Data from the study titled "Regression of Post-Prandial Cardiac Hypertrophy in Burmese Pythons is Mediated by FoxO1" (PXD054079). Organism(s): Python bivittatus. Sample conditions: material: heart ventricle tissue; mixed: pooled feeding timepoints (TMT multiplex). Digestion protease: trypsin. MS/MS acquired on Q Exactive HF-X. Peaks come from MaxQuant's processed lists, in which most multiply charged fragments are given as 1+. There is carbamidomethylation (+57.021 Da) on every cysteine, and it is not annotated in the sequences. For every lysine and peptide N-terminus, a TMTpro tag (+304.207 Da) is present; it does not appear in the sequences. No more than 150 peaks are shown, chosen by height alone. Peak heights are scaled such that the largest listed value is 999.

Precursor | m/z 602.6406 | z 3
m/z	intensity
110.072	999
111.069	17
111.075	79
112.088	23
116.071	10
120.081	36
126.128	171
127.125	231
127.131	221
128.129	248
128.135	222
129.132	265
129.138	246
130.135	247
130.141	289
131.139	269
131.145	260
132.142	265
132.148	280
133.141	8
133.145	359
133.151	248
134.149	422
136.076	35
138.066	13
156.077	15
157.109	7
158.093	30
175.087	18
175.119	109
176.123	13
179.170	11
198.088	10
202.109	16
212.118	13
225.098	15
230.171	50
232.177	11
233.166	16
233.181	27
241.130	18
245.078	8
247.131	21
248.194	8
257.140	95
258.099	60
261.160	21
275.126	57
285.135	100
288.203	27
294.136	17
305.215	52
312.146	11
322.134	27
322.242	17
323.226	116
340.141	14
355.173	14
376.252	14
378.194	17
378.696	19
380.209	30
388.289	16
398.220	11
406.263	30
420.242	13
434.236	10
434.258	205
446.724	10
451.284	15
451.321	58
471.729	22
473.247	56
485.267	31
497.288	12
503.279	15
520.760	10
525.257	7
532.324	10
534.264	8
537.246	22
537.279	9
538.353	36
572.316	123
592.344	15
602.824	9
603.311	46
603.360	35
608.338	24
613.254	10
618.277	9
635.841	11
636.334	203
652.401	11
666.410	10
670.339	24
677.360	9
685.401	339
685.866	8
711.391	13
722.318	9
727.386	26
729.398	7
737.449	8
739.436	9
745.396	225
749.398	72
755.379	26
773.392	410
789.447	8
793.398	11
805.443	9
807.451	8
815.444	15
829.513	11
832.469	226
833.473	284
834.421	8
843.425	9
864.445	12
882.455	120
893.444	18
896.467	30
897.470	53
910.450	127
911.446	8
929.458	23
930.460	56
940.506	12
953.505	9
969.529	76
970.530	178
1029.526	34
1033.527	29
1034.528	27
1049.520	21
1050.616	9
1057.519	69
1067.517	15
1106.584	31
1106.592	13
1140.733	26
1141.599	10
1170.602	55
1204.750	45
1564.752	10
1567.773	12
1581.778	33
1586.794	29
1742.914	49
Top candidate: EW(ox)HHFLVTNM(ox)R, 85%
PTMs: oxidation on W2 and oxidation on M10
Chemical formula: C75[13C]7H121N21[15N]2O21S
Calculated monoisotopic mass: 1804.9004 Da
Precursor error: -0.2 ppm
Explained intensity: 80%
Cleavages seen: 9 of 10
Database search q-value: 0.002
Protein: Phosphatidylethanolamine-binding protein 1 (PEBP1, A0A9F2RBR8)
Protein's organism: Python bivittatus
Residues whose order the peaks leave open: N9-M10
Ion assignments: 175.119 [y1]; 537.246 [y4]; 749.398 [y6]; 896.467 [y7]; 1033.527 [y8]; 434.258 [b1]; 636.334 [b2]; 773.392 [b3]; 910.450 [b4]; 1057.519 [b5]; 1170.602 [b6]; 685.866 [b8++]; 157.109 [y1-H2O]; 158.093 [y1-NH3]; 473.247 [y4-CH4SO]; 572.316 [y5-CH4SO]; 685.401 [y6-CH4SO]; 832.469 [y7-CH4SO]; 969.529 [y8-CH4SO]; 1106.584 [y9-CH4SO]; 755.379 [b3-H2O]; 378.194 [b3-H2O++]; 446.724 [b4-H2O++]; 406.263 [a1]; 608.338 [a2]; 745.396 [a3]; 882.455 [a4]; 1029.526 [a5]; 233.166 [int. FL-CO]; 247.131 [int. HH-CO]; 257.140 [int. HF-CO]; 261.160 [int. FL]; 275.126 [int. HH]; 285.135 [int. HF]; 312.146 [int. W(ox)H-CO]; 340.141 [int. W(ox)H]; 398.220 [int. HFL]; 497.288 [int. HFLV]; 110.072 [immonium H]; 112.088 [immonium R-NH3]; 120.081 [immonium F]; 305.215 [cleaved tag]; 126.128 [reporter]; 127.125 [reporter]; 127.131 [reporter]; 128.129 [reporter]; 128.135 [reporter]; 129.132 [reporter]; 129.138 [reporter]; 130.135 [reporter]; 130.141 [reporter]; 131.139 [reporter]; 131.145 [reporter]; 132.142 [reporter]; 132.148 [reporter]; 133.141 [reporter]; 133.145 [reporter]; 133.151 [reporter]; 134.149 [reporter]; 111.075 [immonium H M+1]; 176.123 [y1 M+1]; 911.446 [b4 M+1]; 1034.528 [y8 M+1]